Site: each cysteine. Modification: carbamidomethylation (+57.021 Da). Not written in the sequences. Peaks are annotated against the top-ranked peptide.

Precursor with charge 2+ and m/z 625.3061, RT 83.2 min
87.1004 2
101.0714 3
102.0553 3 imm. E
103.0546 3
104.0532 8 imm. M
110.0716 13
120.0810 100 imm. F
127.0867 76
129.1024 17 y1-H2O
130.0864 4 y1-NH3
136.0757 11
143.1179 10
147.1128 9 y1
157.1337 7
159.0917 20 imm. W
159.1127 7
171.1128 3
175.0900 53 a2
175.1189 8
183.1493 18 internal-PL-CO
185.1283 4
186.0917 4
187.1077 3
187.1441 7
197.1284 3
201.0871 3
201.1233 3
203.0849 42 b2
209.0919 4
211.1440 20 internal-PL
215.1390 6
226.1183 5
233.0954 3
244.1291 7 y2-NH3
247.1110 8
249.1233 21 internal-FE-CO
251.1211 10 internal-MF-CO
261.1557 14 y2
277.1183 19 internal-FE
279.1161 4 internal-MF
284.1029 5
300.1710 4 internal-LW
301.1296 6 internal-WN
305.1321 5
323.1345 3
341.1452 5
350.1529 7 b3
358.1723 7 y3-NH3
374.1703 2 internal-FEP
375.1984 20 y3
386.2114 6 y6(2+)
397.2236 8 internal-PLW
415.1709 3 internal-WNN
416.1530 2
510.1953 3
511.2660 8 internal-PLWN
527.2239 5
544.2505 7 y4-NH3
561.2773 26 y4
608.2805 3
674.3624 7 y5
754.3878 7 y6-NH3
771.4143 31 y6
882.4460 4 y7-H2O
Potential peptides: {"AMFEPLWNNK": 0.99}
Mods: none | Chemical formula: C58H84N14O15S | Error: +1.2 ppm | Intensity explained: 70% | Bond coverage: 8 of 9 | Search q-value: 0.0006 | Neutral mass: 1248.598 Da | Termini: one end was not made by the enzyme | Order not shown by the fragments: A1-M2

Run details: The sample was prepared from Staphylococcus aureus. Protein digestion was performed with trypsin. For these measurements the instrument was Q Exactive HF.